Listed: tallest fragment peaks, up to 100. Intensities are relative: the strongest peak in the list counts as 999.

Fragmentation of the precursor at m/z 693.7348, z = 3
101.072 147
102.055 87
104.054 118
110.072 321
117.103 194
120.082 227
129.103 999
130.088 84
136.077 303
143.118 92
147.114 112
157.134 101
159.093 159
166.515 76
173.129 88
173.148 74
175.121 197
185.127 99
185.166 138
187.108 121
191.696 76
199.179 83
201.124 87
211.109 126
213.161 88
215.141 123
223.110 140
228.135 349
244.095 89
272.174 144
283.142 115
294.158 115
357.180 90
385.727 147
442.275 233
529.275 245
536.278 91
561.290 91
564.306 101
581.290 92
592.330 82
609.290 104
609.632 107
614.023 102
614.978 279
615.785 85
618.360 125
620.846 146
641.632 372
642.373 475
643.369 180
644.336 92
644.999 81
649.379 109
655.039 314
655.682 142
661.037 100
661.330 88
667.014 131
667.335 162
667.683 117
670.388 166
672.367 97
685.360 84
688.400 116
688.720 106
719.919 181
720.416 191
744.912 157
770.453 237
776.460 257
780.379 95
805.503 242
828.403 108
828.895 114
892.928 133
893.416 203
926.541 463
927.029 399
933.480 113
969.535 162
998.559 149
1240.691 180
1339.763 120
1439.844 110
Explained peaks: {"y1": 175.12, "y2": 272.17, "y4": 529.28, "y6": 770.45, "y6++": 385.73, "y7++": 442.28, "y8": 998.56, "y9++": 564.31, "y10": 1240.69, "y10++": 620.85, "y11": 1339.76, "y11++": 670.39, "y12++": 719.92, "y13++": 776.46, "y16++": 926.54, "b2": 228.14, "b2-NH3": 211.11, "Q immonium": 101.07, "E immonium": 102.06, "y12++ 13C": 720.42}
First choice: VQDGKIVVLEDLKLEQPR (prob. 99%)
Modified residues: none
Calculated monoisotopic mass: 2078.1736 Da
Error: +4.3 ppm
Bonds covered: 12 of 17
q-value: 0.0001
From protein: Large ribosomal subunit protein uL4 (rplD, A0A1M6G7V7)
Residues: 118-135
Stretches of unproven order: V1-Q2, D3-K5, K13-L14, E15-Q16

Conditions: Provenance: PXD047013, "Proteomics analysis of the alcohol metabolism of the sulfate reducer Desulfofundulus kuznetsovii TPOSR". Derived from Desulfofundulus sp. TPOSR. Recorded for this sample: strain: TPOSR (DSM 110707); genome: GCF_011393055.1; material: cells; treatment: lactate (20 mM) as electron donor; time: mid-exponential phase. For digestion, trypsin was used. The mass spectrometer used was Orbitrap Exploris 480, with HCD as the fragmentation method.